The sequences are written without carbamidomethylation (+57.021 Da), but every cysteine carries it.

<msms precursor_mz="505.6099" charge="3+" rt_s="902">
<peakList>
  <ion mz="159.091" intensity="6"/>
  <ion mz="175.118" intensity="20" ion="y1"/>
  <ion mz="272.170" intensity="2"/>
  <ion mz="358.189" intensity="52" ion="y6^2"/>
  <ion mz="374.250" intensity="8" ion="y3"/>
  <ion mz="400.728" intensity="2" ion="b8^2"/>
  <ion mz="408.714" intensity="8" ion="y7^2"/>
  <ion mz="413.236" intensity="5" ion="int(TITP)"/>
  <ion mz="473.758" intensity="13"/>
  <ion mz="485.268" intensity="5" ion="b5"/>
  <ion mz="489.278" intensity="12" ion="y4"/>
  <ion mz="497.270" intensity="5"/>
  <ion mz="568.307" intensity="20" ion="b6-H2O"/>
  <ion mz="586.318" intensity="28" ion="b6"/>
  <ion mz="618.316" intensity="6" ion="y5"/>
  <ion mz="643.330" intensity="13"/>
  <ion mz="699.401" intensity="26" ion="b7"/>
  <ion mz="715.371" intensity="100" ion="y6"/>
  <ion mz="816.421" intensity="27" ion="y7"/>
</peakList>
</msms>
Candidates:
1) KTSPATITPEDAKR - 0.99
Formula: C64H111N19O23 | Calculated mass: 1513.8100 Da | Error: -1.4 ppm | Explained intensity: 89% | Bonds covered: 8 of 13 | Stretches of unproven order: K1-A5, A12-K13

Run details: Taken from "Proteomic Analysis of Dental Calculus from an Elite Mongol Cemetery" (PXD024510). The sample: organism: Homo sapiens; material: dental calculus (archaeological); extract: SP3 protein extraction, trypsin digest. The proteins underwent trypsin digestion. Acquisition instrument: Q Exactive.